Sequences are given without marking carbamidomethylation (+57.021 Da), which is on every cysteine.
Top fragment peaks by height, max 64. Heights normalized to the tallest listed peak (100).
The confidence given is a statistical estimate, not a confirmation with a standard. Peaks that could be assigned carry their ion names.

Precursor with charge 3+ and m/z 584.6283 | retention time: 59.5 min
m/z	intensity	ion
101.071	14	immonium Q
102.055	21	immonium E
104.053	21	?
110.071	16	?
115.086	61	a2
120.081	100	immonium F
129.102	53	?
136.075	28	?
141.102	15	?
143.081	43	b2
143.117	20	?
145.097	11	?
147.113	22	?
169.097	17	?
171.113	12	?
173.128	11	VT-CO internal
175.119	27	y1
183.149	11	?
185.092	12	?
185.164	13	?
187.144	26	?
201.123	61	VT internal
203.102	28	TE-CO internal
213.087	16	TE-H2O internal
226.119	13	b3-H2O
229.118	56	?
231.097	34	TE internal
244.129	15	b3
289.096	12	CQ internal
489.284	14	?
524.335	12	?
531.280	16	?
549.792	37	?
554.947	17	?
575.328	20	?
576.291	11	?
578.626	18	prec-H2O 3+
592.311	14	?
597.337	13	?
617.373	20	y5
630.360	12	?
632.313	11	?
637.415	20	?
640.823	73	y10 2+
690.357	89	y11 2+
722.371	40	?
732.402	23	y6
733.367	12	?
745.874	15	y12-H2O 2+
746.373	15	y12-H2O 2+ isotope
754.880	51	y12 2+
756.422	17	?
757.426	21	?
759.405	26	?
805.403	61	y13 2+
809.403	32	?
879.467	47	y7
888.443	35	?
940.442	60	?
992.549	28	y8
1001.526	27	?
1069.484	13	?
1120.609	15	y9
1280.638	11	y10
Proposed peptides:
- AATEVCQLFDKNVTR: firm, 99%
Intensity explained: 53%
Bond coverage: 10 of 14
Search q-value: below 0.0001
Precursor neutral mass: 1750.863 Da
Order not fixed by the main ion series: K11-T14
Probably mixed in: VEMSPYDLSK/2 at m/z 584.78, with 147.113 is y1, 229.118 is b2, 722.371 is y6, 809.403 is y7, 940.442 is y8, 1069.484 is y9

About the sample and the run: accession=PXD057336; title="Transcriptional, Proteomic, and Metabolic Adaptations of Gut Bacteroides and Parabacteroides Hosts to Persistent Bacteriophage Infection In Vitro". The proteins were cleaved with trypsin. Instrument = Orbitrap Exploris 480; fragmentation = HCD.